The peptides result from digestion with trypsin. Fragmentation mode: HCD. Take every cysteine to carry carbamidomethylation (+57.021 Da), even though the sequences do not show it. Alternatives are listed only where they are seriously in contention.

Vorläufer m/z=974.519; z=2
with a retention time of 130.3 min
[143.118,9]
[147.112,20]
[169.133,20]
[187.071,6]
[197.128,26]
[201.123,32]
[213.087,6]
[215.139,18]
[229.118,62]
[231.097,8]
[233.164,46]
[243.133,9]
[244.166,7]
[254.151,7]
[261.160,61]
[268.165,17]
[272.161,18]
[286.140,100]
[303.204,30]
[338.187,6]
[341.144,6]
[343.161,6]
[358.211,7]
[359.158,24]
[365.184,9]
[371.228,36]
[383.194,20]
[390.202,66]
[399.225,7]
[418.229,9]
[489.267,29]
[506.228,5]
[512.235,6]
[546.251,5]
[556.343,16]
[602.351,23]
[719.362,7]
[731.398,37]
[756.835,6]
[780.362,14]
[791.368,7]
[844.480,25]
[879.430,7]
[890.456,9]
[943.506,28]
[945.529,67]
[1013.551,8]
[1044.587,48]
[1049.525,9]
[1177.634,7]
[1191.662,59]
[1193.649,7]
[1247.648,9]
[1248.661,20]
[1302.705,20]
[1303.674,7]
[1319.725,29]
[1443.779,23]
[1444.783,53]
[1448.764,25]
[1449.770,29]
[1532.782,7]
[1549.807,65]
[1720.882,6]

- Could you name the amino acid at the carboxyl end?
  Lysine, K.

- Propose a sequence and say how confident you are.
  VEGITEQFVTLEIADGVK (prob. 99%)

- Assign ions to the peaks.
  147.112 -> y(1), 303.204 -> y(3), 418.229 -> y(4), 489.267 -> y(5), 602.351 -> y(6), 731.398 -> y(7), 844.480 -> y(8), 945.529 -> y(9), 1044.587 -> y(10), 1191.662 -> y(11), 1319.725 -> y(12), 1448.764 -> y(13), 1549.807 -> y(14), 229.118 -> b(2), 286.140 -> b(3), 399.225 -> b(4), 1302.705 -> y(12)-NH3, 1532.782 -> y(14)-NH3, 201.123 -> a(2), 371.228 -> a(4), 187.071 -> int(EG), 197.128 -> int(IT-H2O), 213.087 -> int(TE-H2O), 215.139 -> int(IT), 231.097 -> int(TE), 243.133 -> int(LE), 254.151 -> int(GIT-H2O), 272.161 -> int(GIT), 341.144 -> int(TEQ-H2O), 343.161 -> int(ADGV), 359.158 -> int(TEQ), 506.228 -> int(TEQF), 1449.770 -> y(13) 13C

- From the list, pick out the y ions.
  y1, y3, y4, y5, y6, y7, y8, y9, y10, y11, y12, y13 and y14.